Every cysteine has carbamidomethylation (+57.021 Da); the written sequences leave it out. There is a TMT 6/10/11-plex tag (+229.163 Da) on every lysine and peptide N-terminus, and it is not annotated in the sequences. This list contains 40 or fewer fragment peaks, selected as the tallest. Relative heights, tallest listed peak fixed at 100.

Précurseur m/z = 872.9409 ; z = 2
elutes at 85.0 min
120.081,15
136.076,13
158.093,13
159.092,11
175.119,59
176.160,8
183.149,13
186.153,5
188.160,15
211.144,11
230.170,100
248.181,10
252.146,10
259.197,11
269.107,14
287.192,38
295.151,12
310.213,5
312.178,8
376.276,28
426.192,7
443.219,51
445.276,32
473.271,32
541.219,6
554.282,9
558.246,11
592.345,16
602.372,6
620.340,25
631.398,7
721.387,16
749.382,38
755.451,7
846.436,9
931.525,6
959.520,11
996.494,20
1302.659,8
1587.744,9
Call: GWFEPIVEDMHR (99%)
Mods: only the fixed ones
Monoisotopic mass: 1743.8606 Da
Mass error: +3.8 ppm
Protein match: Apolipoprotein E (Apoe, P08226)
Protein's organism: Mus musculus
Observed mass: 1743.867 Da
Labelled peaks:
230.170	tag ion
175.119	y1
443.219	y3
287.192	b1
749.382	b4
473.271	b2
445.276	a2
620.340	b3
996.494	y8
721.387	a4
592.345	a3
120.081	imm(F)
269.107	internal MH
183.149	internal PI-28
158.093	y1-17
295.151	y2-17
259.197	a1
211.144	internal PI
959.520	b6
159.092	imm(W)
558.246	y4
554.282	internal PIVED
846.436	b5
1302.659	b9
312.178	y2
426.192	y3-17
931.525	a6
541.219	y4-17
310.213	internal PIV

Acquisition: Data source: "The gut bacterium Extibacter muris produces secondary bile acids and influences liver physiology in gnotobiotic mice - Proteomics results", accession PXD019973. The sample analysed here came from Mus musculus. The sample: material: liver. enzyme=trypsin. Mass spectrometer used: Q Exactive HF.